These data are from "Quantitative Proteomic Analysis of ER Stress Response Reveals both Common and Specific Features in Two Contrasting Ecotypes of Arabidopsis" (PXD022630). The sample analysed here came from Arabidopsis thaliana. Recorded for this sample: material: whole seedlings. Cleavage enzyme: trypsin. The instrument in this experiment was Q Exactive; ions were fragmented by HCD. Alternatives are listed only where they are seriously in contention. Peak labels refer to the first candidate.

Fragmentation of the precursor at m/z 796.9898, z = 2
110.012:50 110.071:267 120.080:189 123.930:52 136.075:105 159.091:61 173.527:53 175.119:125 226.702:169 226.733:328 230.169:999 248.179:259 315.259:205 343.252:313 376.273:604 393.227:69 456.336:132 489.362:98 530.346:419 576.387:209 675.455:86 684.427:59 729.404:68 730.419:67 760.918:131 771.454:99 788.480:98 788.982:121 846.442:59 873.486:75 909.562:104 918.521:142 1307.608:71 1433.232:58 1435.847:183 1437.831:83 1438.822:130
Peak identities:
m/z 376.273: y1 +K[TMT6plex]
m/z 489.362: y2 +I
m/z 576.387: y3 +S
m/z 675.455: y4 +V
m/z 909.562: y6 +SF
m/z 343.252: b1 +[TMT6plex]-L
m/z 456.336: b2 +L
m/z 684.427: b4 +NN
m/z 771.454: b5 +S
m/z 918.521: b6 +F
m/z 315.259: a1
m/z 788.480: precursor-NH3++
m/z 120.080: immonium F
m/z 230.169: tag ion
m/z 788.982: precursor-NH3++ 13C
Hits: {"[TMT6plex]-LLNNSFVSIK[TMT6plex]": "firm, 99%"}
Modified residues: a TMT 6/10/11-plex tag on the N-terminus and a TMT 6/10/11-plex tag on K10
Explained intensity: 55%
Precursor neutral mass: 1591.965 Da
Order taken from the database: none